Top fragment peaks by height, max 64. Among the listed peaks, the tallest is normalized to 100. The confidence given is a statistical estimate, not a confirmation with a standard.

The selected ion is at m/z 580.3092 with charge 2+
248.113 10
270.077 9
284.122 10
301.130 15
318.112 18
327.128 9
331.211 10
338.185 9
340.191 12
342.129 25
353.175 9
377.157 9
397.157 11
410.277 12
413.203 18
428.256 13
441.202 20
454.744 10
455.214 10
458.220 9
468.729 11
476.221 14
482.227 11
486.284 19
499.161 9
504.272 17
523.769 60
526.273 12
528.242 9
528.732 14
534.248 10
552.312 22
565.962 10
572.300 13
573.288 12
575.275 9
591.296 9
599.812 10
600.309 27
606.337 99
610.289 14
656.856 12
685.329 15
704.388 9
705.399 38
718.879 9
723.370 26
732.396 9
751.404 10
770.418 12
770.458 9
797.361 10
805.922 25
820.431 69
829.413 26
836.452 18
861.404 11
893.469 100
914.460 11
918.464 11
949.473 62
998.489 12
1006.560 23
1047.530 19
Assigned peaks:
331.211,y3 +VGR
606.337,y6 +GFA
705.399,y7 +V
820.431,y8 +D
949.473,y9 +E
523.769,y10(2+) +P
340.191,b3 +LPE
455.214,b4 +D
829.413,b8
342.129,int PED
441.202,int PEDV
Best hit: LPEDVGFAVGR - 99%
Mass error: +0.5 ppm; Backbone bonds with an ion: 6 of 10; Termini: one end was not made by the enzyme

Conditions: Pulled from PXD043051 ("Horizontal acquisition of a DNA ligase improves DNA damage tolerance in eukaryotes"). The sample derives from Adineta vaga. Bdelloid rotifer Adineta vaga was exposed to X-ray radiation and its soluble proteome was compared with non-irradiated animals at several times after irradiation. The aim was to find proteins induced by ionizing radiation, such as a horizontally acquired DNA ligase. Conditions of this sample: material: whole animal soluble protein extract. Proteins were proteolysed with trypsin. Instrument: timsTOF Pro.